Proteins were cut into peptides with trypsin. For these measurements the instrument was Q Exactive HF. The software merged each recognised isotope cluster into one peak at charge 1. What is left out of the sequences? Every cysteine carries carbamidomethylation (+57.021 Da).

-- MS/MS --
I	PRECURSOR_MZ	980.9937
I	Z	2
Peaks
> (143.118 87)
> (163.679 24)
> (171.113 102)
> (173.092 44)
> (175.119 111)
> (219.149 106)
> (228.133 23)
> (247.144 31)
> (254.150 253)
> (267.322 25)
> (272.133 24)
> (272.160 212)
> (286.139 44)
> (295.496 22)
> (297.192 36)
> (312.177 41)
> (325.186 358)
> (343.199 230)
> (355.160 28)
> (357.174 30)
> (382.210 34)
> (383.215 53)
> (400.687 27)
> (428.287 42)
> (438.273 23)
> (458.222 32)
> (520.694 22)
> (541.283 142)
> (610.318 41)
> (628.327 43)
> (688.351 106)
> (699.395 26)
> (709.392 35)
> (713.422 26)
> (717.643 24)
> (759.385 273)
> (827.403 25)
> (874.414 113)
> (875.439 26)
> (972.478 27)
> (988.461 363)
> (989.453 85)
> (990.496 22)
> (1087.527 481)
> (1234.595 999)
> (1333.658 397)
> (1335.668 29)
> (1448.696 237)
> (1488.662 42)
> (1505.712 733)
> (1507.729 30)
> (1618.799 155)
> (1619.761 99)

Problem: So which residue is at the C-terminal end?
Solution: Arginine (R).

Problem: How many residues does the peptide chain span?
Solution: Peptide length = 19 residues.

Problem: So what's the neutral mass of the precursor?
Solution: 1959.973 Da, where the mass equals 2 times (m/z − 1.00728).

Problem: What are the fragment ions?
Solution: 175.12 y1 +R, 312.18 y2 +H, 383.22 y3 +A, 541.28 y5 +GT, 688.35 y6 +F, 759.39 y7 +A, 874.41 y8 +D, 988.46 y9 +N, 1087.53 y10 +V, 1234.60 y11 +F, 1333.66 y12 +V, 1448.70 y13 +D, 1505.71 y14 +G, 1618.80 y15 +L, 171.11 b2 +GL, 272.16 b3 +T, 343.20 b4 +A, 628.33 b7 +LGD, 254.15 b3-H2O, 325.19 b4-H2O, 438.27 b5-H2O, 610.32 b7-H2O, 709.39 b8-H2O, 143.12 a2, 972.48 prec-NH3 2+, 173.09 internal-TA, 219.15 internal-VF-CO, 247.14 internal-VF, 286.14 internal-LGD, 357.17 internal-ALGD

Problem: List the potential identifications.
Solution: GLTALGDVFVNDAFGTAHR
P(correct): 0.99
Alternative assignments: none found

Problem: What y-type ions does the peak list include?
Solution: y1, y2, y3, y5, y6, y7, y8, y9, y10, y11, y12, y13, y14 and y15.

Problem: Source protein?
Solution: Phosphoglycerate kinase (BJF96_g5178, A0AA44WH10), residues 153 to 171 (not unique: other genes encoding it, 1).

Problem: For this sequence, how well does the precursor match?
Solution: theoretical_mz=980.9974; error=-3.8 ppm.